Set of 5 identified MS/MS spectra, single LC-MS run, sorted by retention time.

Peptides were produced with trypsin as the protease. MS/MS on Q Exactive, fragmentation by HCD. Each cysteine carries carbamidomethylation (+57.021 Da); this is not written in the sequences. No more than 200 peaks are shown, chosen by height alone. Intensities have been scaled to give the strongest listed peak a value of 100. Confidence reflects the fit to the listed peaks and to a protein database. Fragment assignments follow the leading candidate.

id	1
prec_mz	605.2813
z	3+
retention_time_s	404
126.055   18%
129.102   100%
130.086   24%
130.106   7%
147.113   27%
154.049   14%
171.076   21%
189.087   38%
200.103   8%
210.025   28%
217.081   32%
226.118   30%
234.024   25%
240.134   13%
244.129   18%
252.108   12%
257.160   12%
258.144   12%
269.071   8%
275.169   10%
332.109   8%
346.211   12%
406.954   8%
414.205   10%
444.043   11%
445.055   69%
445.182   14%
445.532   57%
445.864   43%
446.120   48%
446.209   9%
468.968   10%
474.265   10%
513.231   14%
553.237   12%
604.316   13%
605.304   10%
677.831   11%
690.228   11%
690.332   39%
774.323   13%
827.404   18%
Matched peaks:
mz,ion
129.102,y1-H2O
130.086,y1-NH3
130.106,y1-H2O isotope
147.113,y1
189.087,a2
217.081,b2
257.160,y2-H2O
258.144,y2-NH3
275.169,y2
332.109,b3
346.211,y3
414.205,y7^2
474.265,y4
513.231,b5-H2O
677.831,y13^2
690.332,y6
774.323,b7
827.404,y7
Candidate: SEDKAQDAAAHSEQAQK
How sure: 99%

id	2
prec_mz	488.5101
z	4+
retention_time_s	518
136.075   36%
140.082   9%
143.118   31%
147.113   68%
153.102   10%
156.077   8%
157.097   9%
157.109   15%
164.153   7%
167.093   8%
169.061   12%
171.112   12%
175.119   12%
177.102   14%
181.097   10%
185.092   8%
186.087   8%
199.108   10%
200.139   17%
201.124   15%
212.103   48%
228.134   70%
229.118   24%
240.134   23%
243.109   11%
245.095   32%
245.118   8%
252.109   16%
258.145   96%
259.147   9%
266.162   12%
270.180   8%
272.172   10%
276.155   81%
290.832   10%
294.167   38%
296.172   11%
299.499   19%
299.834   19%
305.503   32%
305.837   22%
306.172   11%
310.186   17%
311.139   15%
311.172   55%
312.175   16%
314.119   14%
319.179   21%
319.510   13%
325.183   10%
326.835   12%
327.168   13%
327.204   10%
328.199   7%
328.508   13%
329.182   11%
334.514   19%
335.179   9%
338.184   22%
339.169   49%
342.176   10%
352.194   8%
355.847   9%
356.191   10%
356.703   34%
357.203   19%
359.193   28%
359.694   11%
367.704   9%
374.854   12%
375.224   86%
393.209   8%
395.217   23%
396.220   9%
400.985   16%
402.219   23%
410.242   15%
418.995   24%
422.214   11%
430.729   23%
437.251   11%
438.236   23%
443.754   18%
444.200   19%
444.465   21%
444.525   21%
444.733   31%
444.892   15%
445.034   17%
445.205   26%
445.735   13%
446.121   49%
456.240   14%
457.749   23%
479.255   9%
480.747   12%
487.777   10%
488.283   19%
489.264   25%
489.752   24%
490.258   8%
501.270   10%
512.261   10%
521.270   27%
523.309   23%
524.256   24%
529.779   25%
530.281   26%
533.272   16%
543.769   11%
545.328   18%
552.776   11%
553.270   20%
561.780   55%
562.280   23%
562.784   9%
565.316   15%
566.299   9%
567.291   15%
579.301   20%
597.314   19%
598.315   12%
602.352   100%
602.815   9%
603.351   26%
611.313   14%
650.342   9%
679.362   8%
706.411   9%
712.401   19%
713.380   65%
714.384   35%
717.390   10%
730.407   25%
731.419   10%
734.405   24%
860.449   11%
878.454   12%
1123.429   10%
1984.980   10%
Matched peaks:
mz,ion
147.113,y1
228.134,internal-GGI
243.109,internal-QGG
258.145,y2-H2O
259.147,y2-H2O isotope
270.180,internal-GIV
276.155,y2
294.167,b2
326.835,b8^3
327.168,b8^3 isotope
327.204,internal-TKP
342.176,internal-GVQG
355.847,b9^3
356.191,internal-QGGI
356.703,y7-H2O^2
357.203,y7-H2O^2 isotope
359.193,b6-NH3^2
359.694,b6-NH3^2 isotope
367.704,b6^2
374.854,b10^3
375.224,y3
395.217,b3
396.220,b3 isotope
437.251,internal-KPNP
443.754,y9^2
480.747,b8-H2O^2
523.309,b4
524.256,b9-H2O^2
533.272,b9^2
545.328,y5
552.776,b10-H2O^2
553.270,b10-NH3^2
561.780,b10^2
562.280,b10^2 isotope
562.784,b10^2 2nd isotope
602.352,y6
603.351,y6 isotope
611.313,b11^2
706.411,a6
712.401,y7-H2O
713.380,y7-NH3
714.384,y7-NH3 isotope
730.407,y7
734.405,b6
Candidate: RHTKPNPM(ox)SGVQGGIVEK
How sure: 99%

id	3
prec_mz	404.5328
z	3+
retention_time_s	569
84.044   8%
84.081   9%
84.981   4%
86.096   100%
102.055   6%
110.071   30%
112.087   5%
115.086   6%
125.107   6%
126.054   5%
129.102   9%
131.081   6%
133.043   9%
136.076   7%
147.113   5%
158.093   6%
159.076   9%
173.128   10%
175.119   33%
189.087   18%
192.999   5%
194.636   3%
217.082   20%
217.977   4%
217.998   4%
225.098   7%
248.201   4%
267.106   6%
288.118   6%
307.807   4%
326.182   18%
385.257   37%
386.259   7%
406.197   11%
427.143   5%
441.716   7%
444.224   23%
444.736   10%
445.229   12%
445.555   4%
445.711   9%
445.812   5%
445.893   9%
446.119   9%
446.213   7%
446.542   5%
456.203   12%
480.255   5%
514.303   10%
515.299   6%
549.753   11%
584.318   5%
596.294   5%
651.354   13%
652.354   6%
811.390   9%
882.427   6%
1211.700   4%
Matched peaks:
mz,ion
84.044,immonium E-H2O
86.096,immonium L/I
102.055,immonium E
110.071,immonium H
112.087,immonium R-NH3
133.043,immonium C(cam)
158.093,y1-NH3
173.128,a2
175.119,y1
189.087,internal-SE-CO
217.082,internal-SE
288.118,internal-SEA
326.182,y5^2
385.257,y3
386.259,y3 isotope
406.197,y6^2
427.143,internal-CHE
441.716,y7^2
514.303,y4
549.753,y9^2
651.354,y5
652.354,y5 isotope
811.390,y6
882.427,y7
Candidate: LSEACHEPLR
How sure: 99%

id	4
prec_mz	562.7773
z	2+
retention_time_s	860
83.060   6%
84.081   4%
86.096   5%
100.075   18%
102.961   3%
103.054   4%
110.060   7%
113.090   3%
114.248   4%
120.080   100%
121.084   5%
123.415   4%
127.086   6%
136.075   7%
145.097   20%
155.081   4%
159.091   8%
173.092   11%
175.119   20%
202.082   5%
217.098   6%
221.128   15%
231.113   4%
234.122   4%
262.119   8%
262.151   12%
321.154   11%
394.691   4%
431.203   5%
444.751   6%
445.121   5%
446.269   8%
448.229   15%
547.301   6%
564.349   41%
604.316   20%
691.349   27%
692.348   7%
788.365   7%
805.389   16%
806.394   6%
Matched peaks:
mz,ion
120.080,immonium F
121.084,immonium F isotope
145.097,a2
155.081,b2-H2O
159.091,immonium W
173.092,b2
175.119,y1
202.082,internal-NS
234.122,internal-FN-CO
262.119,internal-FN
262.151,y2
394.691,y7-NH3^2
431.203,y3-NH3
448.229,y3
547.301,y4
604.316,y5
691.349,y6
692.348,y6 isotope
788.365,y7-NH3
805.389,y7
806.394,y7 isotope
Candidate: ATFNSGVWSR
How sure: 99%

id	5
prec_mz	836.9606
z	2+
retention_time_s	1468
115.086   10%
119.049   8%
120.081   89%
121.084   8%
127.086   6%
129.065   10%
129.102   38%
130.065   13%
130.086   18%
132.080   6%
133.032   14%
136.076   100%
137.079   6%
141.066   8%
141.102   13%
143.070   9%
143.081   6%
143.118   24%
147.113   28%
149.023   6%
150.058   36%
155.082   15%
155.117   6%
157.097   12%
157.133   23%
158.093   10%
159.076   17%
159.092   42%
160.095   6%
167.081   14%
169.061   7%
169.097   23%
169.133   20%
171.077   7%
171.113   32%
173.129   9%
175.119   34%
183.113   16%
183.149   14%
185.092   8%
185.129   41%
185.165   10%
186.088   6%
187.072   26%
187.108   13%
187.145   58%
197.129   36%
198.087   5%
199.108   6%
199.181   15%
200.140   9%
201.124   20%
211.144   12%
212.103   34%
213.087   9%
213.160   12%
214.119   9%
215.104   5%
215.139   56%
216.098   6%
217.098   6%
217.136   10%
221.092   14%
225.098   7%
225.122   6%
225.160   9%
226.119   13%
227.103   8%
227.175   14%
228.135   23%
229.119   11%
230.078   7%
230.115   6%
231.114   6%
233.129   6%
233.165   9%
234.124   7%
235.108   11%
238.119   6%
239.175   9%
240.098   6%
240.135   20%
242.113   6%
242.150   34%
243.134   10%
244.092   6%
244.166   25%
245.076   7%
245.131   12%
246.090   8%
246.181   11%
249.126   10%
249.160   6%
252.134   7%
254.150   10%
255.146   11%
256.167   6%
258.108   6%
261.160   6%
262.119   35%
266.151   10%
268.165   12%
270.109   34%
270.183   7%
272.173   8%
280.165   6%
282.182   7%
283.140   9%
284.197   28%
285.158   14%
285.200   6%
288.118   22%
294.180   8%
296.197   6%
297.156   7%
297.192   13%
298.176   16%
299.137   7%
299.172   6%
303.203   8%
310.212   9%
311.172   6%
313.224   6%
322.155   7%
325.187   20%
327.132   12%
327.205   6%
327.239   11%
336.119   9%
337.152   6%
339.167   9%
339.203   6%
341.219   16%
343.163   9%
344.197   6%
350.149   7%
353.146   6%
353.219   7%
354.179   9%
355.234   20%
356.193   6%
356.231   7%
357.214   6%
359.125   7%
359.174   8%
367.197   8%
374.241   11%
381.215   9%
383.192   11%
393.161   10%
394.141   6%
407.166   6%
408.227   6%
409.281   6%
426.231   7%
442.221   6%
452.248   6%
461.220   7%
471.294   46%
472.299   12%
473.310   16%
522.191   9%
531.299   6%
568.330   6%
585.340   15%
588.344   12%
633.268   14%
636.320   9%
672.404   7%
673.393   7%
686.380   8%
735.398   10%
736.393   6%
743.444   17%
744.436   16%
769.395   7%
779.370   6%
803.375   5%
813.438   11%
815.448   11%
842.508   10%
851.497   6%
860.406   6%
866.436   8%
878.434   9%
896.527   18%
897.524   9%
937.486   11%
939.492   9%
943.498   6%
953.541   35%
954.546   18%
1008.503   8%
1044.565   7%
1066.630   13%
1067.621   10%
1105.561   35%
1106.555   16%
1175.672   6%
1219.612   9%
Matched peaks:
mz,ion
120.081,immonium F
121.084,immonium F isotope
129.102,y1-H2O
130.086,y1-NH3
147.113,y1
187.145,a2
197.129,b2-H2O
215.139,b2
226.119,internal-PAG
228.135,internal-AGV
246.181,y2
268.165,internal-LGP
283.140,internal-NPA
303.203,y3
325.187,internal-PAGV
344.197,b3-H2O
356.231,y4-H2O
357.214,y4-NH3
359.174,internal-NML
374.241,y4
393.161,internal-FNM
471.294,y5
472.299,y5 isotope
585.340,y6
686.380,y7
896.527,y9
897.524,y9 isotope
953.541,y10
954.546,y10 isotope
1066.630,y11
Candidate: TLFNMLGPLTNPAGVK
How sure: 99%